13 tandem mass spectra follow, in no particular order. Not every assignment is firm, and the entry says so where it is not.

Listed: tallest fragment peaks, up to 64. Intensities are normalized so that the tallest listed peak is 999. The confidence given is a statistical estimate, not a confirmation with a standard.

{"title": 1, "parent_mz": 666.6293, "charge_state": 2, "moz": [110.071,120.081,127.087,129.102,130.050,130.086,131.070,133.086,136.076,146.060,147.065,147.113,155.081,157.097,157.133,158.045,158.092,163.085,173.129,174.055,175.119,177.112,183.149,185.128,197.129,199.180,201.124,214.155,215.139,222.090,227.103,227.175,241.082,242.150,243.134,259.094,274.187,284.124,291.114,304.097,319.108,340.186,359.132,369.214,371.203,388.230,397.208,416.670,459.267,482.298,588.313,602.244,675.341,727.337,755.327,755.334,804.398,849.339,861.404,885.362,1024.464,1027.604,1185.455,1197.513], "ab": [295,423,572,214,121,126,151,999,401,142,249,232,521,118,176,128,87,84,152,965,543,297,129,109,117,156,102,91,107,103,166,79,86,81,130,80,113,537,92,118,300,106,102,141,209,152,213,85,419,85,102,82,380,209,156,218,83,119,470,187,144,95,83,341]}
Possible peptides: unassigned

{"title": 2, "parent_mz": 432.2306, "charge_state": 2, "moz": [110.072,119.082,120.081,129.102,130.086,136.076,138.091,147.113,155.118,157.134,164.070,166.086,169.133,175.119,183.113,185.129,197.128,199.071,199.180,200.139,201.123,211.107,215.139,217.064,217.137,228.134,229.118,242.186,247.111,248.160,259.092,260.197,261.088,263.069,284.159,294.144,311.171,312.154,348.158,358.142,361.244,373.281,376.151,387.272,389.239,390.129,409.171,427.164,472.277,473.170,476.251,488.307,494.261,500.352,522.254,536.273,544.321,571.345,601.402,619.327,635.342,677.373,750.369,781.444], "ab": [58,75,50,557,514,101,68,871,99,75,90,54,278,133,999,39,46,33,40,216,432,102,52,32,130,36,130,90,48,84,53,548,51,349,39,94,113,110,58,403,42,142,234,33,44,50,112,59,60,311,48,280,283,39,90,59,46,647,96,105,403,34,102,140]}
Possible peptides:
#1 EVM(+15.99)DILK (confidence 85%)
#2 something else (confidence 15%)
Modifications: oxidation on M3; Theoretical neutral mass: 862.4470 Da
Assigned peaks:
147.113	y1
571.345	y5-CH4SO
129.102	y1-H2O
260.197	y2
130.086	y1-NH3
201.123	a2
358.142	b3-H2O
635.342	y5
263.069	internal M(+15.99)D
473.170	b4-H2O
488.307	y4
376.151	b3
373.281	y3
229.118	b2
312.154	b3-CH4SO
211.107	b2-H2O
242.186	y2-H2O
348.158	a3
247.111	internal VM(+15.99)

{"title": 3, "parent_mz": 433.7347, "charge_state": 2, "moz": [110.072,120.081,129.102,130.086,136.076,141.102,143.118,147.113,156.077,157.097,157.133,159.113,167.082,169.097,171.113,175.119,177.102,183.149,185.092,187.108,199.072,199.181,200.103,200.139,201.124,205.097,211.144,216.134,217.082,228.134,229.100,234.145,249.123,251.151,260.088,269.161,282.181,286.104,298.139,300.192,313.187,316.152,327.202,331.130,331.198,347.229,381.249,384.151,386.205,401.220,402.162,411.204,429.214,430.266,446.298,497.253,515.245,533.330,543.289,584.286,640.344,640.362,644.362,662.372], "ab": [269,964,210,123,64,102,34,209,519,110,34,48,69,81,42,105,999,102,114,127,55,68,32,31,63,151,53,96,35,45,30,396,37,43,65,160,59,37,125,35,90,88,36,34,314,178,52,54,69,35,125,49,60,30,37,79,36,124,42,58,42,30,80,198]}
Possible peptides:
#1 GFESVLSK (confidence 95%)
Modifications: none; Theoretical neutral mass: 865.4545 Da
Assigned peaks:
177.102	a2
120.081	Imm-F
234.145	y2
129.102	y1-H2O
147.113	y1
662.372	y6
347.229	y3
205.097	b2
187.108	internal SV
298.139	internal ESV-H2O
533.330	y5
130.086	y1-NH3
216.134	y2-H2O
316.152	internal ESV
169.097	internal SV-H2O
644.362	y6-H2O
201.124	internal LS
282.181	internal SVL-H2O
199.072	internal ES-H2O
159.113	internal SV-CO
446.298	y4
217.082	internal ES
300.192	internal SVL

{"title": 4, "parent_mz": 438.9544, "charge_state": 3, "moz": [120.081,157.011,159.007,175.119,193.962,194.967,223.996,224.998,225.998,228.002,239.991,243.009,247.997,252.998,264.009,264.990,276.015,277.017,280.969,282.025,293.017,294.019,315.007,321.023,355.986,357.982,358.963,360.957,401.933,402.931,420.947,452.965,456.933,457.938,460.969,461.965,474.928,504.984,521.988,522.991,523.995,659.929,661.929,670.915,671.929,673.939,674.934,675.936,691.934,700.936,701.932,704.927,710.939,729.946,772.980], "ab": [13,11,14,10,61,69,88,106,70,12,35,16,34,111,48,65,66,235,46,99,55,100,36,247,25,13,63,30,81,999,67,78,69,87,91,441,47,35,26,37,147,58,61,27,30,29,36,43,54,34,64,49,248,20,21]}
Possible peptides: no reliable match

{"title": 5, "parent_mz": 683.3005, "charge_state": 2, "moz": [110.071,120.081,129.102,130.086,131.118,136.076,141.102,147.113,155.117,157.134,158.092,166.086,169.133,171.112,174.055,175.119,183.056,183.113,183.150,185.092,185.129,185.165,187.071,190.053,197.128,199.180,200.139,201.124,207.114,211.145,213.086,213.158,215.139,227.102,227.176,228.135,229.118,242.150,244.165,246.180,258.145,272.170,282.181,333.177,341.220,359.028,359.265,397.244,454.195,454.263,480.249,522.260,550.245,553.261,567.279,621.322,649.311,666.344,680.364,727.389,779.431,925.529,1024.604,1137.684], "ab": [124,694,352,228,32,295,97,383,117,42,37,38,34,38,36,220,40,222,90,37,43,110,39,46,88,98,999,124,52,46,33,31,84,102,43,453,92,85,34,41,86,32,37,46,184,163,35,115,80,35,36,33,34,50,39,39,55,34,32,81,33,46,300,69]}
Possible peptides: no peptide assigned

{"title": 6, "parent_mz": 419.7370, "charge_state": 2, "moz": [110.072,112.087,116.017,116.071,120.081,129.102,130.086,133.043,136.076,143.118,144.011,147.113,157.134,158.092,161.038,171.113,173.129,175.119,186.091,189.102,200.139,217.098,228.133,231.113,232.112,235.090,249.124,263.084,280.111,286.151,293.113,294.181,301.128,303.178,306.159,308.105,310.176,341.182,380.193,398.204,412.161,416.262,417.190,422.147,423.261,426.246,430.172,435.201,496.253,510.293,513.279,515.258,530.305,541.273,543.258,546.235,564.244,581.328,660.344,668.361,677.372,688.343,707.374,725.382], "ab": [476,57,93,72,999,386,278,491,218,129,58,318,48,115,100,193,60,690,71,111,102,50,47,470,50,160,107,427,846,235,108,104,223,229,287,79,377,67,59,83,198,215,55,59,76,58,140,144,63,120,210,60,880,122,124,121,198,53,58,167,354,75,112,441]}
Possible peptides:
#1 LGSASLYK (confidence 99%)
Modifications: none; Theoretical neutral mass: 837.4596 Da
Assigned peaks:
725.382	y7
129.102	y1-H2O
310.176	y2
147.113	y1
130.086	y1-NH3
136.076	Imm-Y
171.113	b2
668.361	y6
143.118	a2
510.293	y4
707.374	y7-H2O
398.204	b5-H2O
423.261	y3
581.328	y5

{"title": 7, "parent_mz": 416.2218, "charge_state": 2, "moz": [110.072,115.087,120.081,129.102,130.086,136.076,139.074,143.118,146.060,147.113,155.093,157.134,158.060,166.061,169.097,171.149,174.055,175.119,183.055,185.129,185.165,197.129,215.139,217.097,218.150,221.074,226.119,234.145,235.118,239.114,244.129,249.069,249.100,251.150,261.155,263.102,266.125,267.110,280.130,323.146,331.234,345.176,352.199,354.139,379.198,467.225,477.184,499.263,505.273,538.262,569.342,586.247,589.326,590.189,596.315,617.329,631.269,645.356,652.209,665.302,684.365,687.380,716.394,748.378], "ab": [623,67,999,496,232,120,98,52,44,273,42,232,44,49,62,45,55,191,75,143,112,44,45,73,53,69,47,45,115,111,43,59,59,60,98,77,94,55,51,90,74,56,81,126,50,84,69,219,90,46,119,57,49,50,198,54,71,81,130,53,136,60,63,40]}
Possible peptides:
#1 FDTHLAK (confidence 75%)
#2 something else (confidence 25%)
Assigned peaks:
120.081	Imm-F
110.072	Imm-H
129.102	y1-H2O
147.113	y1
130.086	y1-NH3
684.365	y6
354.139	internal DTH
569.342	y5
467.225	internal DTHL
352.199	internal THL
263.102	b2
331.234	y3
218.150	y2

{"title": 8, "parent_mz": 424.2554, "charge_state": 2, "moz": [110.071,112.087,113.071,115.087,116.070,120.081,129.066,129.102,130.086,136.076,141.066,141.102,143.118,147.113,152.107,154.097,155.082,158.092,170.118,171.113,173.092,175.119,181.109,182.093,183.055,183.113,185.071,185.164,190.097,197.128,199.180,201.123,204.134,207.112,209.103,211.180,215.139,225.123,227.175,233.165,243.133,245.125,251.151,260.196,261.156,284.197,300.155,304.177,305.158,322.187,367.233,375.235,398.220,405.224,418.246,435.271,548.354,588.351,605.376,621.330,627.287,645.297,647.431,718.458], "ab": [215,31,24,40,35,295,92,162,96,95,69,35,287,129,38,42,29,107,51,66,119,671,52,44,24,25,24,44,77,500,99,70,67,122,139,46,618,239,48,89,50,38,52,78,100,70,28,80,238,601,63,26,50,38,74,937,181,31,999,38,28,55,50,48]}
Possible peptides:
#1 ELGLIFR (confidence 95%)
Modifications: none; Theoretical neutral mass: 846.4963 Da
Assigned peaks:
605.376	y5
435.271	y3
175.119	y1
215.139	a2
322.187	y2
120.081	Imm-F
143.118	internal LG-CO
225.123	b2-H2O
305.158	y2-NH3
548.354	y4
158.092	y1-NH3
199.180	internal LI-CO
304.177	y2-H2O
418.246	y3-NH3
284.197	internal LGL
171.113	internal LG
243.133	b2
227.175	internal LI
718.458	y6
112.087	Imm-R-NH3
588.351	y5-NH3
300.155	b3

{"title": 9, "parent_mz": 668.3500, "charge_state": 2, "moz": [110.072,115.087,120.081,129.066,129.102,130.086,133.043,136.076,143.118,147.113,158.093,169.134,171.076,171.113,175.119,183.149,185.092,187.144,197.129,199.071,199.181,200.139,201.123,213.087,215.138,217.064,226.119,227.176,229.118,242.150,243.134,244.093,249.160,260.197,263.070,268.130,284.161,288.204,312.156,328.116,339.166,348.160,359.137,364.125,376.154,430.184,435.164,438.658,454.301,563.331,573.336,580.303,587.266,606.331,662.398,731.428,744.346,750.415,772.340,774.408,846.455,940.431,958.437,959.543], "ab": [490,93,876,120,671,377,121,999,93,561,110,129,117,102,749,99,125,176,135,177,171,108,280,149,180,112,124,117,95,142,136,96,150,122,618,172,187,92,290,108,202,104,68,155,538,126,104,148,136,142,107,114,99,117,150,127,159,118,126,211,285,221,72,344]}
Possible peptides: unassigned

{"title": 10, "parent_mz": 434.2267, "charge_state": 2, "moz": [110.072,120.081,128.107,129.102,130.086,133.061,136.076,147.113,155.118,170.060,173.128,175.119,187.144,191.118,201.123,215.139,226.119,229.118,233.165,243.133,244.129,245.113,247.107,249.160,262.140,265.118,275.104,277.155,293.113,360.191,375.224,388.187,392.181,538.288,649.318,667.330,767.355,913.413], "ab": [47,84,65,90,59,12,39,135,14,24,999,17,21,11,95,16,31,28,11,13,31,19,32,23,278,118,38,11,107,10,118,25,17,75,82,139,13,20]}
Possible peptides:
#1 SIEYLDK (confidence 45%)
#2 SLEYLDK (confidence 45%)
These differ only by I and L, which have the same mass.
Assigned peaks, taking the likeliest candidate:
173.128	a2
262.140	y2
667.330	y5
147.113	y1
265.118	internal EY-CO
375.224	y3
293.113	internal EY
201.123	b2
129.102	y1-H2O
649.318	y5-H2O
538.288	y4
130.086	y1-NH3
136.076	Imm-Y
275.104	internal EY-H2O
244.129	y2-H2O
229.118	internal LD
249.160	internal YL-CO
245.113	y2-NH3
392.181	internal YLD
215.139	internal IE-CO
243.133	internal IE
277.155	internal YL

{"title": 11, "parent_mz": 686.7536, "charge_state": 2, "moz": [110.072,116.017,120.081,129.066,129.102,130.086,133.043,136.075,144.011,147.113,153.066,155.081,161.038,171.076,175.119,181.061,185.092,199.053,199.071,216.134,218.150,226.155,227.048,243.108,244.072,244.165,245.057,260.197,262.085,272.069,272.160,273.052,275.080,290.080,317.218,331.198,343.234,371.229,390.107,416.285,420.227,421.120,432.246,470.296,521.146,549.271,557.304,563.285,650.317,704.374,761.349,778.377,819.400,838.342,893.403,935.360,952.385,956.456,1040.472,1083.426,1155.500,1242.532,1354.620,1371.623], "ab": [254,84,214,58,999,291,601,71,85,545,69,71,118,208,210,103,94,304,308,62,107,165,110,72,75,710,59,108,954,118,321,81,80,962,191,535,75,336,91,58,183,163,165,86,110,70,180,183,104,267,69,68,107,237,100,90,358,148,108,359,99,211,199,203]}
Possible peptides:
#1 C(+57.02)EMNC(+57.02)DMTSPK (confidence 99%)
Modifications: carbamidomethylation on C1 and carbamidomethylation on C5; Theoretical neutral mass: 1371.4927 Da
Assigned peaks:
129.102	y1-H2O
290.080	b2
262.085	a2
244.165	y2
133.043	a1
147.113	y1
331.198	y3
1083.426	y9
952.385	y8
130.086	y1-NH3
838.342	y7
563.285	y5
226.155	y2-H2O
432.246	y4
421.120	b3
272.069	b2-H2O
521.146	internal MNC(+57.02)D
185.092	internal SP
390.107	internal NC(+57.02)D
935.360	y8-NH3
275.080	internal NC(+57.02)

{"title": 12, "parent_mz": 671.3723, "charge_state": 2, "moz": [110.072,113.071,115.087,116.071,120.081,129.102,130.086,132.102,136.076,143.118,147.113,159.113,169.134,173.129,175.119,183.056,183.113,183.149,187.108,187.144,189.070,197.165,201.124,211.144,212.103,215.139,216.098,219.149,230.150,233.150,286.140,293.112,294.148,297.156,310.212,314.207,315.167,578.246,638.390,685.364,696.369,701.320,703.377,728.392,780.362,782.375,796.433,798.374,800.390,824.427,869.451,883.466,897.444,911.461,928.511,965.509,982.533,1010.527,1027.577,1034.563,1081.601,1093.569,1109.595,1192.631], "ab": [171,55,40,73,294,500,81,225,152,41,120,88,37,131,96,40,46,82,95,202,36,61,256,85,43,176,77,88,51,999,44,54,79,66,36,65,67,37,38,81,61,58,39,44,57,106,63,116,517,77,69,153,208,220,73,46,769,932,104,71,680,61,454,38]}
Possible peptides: no reliable match

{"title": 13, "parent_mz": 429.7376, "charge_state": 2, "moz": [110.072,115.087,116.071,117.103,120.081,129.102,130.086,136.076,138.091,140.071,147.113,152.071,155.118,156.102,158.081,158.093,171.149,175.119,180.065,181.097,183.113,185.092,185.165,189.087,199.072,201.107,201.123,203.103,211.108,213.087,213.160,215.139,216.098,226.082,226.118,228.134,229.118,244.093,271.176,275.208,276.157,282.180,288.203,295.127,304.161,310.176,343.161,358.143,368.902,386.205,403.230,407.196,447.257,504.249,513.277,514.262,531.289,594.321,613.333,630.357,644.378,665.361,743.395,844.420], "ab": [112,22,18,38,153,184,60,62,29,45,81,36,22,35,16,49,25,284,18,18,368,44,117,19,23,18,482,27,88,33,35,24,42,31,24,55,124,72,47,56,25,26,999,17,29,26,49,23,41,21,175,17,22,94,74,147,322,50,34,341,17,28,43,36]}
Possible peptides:
#1 EVVQDIR (confidence 85%)
#2 something else (confidence 15%)
Modifications: none; Theoretical neutral mass: 857.4607 Da
Assigned peaks:
288.203	y2
201.123	a2
630.357	y5
531.289	y4
175.119	y1
403.230	y3
514.262	y4-NH3
229.118	b2
211.108	b2-H2O
513.277	y4-H2O
244.093	internal QD
228.134	internal VQ
158.093	y1-NH3
343.161	internal VQD
271.176	y2-NH3
216.098	internal QD-CO
613.333	y5-NH3
310.176	b3-H2O
386.205	y3-NH3

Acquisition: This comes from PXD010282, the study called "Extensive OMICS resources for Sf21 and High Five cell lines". Species listed for the study: Spodoptera frugiperda and Trichoplusia ni. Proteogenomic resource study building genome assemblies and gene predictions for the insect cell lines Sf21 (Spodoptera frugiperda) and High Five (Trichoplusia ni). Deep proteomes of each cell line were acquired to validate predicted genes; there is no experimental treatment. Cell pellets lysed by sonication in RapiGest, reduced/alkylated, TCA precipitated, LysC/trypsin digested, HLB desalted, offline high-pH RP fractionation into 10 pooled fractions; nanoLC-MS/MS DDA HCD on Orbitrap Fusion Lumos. Digestion was done with trypsin. Multiply charged fragments may be listed at their singly charged m/z, since the data were charge-deconvoluted.